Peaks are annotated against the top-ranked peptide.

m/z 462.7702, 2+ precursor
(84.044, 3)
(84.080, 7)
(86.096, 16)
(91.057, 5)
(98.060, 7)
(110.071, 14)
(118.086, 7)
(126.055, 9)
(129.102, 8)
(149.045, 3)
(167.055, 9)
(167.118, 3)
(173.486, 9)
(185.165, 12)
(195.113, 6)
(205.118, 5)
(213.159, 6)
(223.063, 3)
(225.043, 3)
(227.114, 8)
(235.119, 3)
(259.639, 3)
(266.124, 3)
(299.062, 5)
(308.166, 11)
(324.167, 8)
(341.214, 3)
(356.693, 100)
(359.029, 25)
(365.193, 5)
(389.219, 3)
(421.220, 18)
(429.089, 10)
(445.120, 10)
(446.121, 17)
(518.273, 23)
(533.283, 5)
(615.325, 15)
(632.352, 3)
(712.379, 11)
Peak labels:
227.114 y2+ +HA
324.167 y3+ +P
421.220 y4+ +P
518.273 y5+ +P
259.639 y5++
615.325 y6+ +P
308.166 y6++
712.379 y7+ +P
356.693 y7++
213.159 b2+ +VL
185.165 a2+
167.118 internal PP-CO
195.113 internal PP
235.119 internal PH
389.219 internal PPPP
86.096 imm. L/I
110.071 imm. H
Match: VLPPPPPHA, confident
PTMs: none
Elemental formula: C45H69N11O10
Calculated monoisotopic mass: 923.5229 Da
Matched intensity: 61%
Source protein: Probable E3 ubiquitin-protein ligase IRF2BPL (IRF2BPL, Q9H1B7)
Neutral mass: 923.526 Da

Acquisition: In terms of species, the sample is from Homo sapiens. Sample details: run type: fraction series; strain: SK-N-MC expressing HLA-A*02:01; material: cells; health: Ewing sarcoma; treatment: interferon gamma; dose: 100 IU/mL; time: 24 h; extract: HLA class I peptides (bb7.2 immunoprecipitation); fraction: 1. Proteolytic digestion was not part of the sample preparation. Recorded with HCD fragmentation (instrument: Orbitrap Fusion).